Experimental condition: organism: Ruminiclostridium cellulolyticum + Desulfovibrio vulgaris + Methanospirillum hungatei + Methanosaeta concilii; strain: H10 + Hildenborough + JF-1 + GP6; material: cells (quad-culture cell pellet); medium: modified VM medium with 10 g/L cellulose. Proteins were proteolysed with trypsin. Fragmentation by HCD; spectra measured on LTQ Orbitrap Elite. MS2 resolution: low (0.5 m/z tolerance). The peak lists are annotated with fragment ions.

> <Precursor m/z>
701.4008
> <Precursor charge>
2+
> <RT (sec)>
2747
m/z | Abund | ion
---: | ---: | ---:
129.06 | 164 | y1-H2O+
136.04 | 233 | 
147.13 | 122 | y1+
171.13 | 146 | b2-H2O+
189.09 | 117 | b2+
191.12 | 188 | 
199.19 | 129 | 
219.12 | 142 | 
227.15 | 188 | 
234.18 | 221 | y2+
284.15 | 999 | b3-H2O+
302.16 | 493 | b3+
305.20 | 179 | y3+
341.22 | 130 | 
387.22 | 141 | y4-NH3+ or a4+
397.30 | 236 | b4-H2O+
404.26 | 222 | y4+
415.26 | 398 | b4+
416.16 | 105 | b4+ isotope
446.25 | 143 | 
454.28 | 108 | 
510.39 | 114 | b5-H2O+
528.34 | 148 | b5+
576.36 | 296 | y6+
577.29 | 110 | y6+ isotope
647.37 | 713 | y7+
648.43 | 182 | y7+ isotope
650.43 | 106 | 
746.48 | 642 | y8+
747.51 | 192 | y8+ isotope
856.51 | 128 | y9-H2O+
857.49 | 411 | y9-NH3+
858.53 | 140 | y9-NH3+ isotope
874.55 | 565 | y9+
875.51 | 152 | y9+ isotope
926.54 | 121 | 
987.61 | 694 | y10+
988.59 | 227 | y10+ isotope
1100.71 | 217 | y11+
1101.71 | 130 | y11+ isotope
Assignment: STLLLQVAGDVASK 0.99
PTMs: none
Molecular formula: C61H108N16O21
Theoretical neutral mass: 1400.7875 Da
Mass error: -0.3 ppm
Cleavages seen: 11 of 13
Species: Ruminiclostridium cellulolyticum
Measured neutral mass: 1400.787 Da